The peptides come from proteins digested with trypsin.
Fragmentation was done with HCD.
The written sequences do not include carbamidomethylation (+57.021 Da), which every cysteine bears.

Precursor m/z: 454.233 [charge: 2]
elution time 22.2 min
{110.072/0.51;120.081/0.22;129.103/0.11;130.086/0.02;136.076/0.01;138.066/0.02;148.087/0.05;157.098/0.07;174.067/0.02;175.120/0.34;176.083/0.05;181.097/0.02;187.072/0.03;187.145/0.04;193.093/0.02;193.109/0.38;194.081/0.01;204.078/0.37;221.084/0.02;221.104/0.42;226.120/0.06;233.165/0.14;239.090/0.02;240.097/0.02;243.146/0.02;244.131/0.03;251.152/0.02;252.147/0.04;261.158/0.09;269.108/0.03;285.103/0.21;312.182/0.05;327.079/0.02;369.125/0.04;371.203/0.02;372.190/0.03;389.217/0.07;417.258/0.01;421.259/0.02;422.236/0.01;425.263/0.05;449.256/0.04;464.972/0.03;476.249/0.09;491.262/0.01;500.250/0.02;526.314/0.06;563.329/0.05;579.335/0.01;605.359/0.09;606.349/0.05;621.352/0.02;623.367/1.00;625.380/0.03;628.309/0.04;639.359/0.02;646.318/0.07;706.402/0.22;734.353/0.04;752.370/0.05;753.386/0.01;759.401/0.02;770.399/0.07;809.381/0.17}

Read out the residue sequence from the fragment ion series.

A neutral mass of 906.451 Da follows from the precursor at m/z 454.233 with charge 2+.

y ions read from the C-terminal end; the starting point is water plus a proton (19.018):
y1 175.120: +156.102 = R
y2 312.182: +137.062 = H
y3 425.263: +113.081 = L/I
y4 526.314: +101.051 = T
y5 623.367: +97.053 = P
y6 770.399: +147.032 = M(+15.99)
Intact peptide (MH+) less the final y ion: 137.06 = H

The matched sequence, HM[+15.9949]PTLHR, has a theoretical mass of 906.449 Da. The steps do not tell L from I, so the letters chosen there are not shown by the ladders.

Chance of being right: 0.99
Ion assignments: 623.37 [y5]; 110.07 [immonium H]; 221.10 [b2-CH4SO]; 175.12 [y1]; 706.40 [y6-CH4SO]; 285.10 [b2]; 605.36 [y5-H2O]; 770.40 [y6]; 526.31 [y4]; 312.18 [y2]; 425.26 [y3]; 606.35 [y5-NH3]; 449.26 [int PTLH]; 251.15 [int LH]; 753.39 [y6-NH3]; 422.24 [prec-CH4SO²⁺]